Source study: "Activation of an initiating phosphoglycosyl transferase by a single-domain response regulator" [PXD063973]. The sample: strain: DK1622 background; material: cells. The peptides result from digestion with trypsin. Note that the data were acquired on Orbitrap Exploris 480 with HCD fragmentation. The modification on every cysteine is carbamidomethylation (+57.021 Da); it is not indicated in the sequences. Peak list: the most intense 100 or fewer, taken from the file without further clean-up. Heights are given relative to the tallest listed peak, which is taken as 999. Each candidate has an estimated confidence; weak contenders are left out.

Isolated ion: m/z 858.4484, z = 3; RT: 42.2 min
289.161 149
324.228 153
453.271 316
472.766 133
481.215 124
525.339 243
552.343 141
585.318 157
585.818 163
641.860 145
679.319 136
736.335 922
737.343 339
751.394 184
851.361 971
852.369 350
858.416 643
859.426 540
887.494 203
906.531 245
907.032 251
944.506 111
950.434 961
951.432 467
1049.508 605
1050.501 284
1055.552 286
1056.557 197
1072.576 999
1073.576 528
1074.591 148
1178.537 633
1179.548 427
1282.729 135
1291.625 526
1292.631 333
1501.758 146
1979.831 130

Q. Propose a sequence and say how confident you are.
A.
  LLQGLTNFGQPIIEVVDGNFENR [very high]

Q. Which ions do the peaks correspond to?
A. 289.16 [y2], 324.23 [internal-PII], 453.27 [internal-PIIE], 525.34 [b5], 679.32 [y5], 736.34 [y6], 737.34 [y6 13C], 751.39 [y13 2+], 851.36 [y7], 852.37 [y7 13C], 887.49 [b8], 944.51 [b9], 950.43 [y8], 951.43 [y8 13C], 1049.51 [y9], 1055.55 [b10-NH3], 1056.56 [b10-NH3 13C], 1072.58 [b10], 1073.58 [b10 13C], 1178.54 [y10], 1179.55 [y10 13C], 1282.73 [b12], 1291.63 [y11], 1292.63 [y11 13C], 1501.76 [y13]

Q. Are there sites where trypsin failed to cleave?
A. Missed cleavages: none.

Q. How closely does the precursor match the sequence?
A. Calc. m/z 858.4501, error -2.0 ppm.